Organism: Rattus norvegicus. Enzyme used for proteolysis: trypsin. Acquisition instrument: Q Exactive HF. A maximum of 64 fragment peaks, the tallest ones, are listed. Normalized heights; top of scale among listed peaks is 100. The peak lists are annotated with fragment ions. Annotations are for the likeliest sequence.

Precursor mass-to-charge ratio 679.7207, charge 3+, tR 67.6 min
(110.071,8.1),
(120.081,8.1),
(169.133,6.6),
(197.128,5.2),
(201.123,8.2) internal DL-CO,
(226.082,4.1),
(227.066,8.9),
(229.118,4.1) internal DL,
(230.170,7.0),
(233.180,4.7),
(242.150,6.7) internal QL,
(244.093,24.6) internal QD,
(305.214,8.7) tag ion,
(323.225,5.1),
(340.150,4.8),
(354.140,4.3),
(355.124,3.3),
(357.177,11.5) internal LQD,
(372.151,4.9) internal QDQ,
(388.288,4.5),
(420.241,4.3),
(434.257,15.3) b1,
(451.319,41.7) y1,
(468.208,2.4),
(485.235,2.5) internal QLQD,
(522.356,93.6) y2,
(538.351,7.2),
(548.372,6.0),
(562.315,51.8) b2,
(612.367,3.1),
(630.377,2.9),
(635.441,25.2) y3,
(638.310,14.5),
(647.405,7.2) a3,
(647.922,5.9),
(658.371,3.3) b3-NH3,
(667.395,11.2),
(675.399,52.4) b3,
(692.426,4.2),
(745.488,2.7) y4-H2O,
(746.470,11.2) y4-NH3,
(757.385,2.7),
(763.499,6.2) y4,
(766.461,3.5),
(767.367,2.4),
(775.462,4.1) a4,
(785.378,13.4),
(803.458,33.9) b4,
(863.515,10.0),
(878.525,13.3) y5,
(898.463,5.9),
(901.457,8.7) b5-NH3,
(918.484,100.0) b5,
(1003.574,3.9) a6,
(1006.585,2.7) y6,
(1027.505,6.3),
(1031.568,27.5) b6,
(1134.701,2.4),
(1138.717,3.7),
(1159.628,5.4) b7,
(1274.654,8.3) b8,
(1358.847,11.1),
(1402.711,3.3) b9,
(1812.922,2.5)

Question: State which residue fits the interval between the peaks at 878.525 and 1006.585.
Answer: The difference is 128.060, which corresponds to glutamine (Q), residue mass 128.059.

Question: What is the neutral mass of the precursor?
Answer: By the relation M = (m/z − 1.00728) × 3, M is 2036.140 Da.

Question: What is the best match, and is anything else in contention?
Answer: (+304.21)-EQLQDLQDQIAK(+304.21)
Confidence: near certain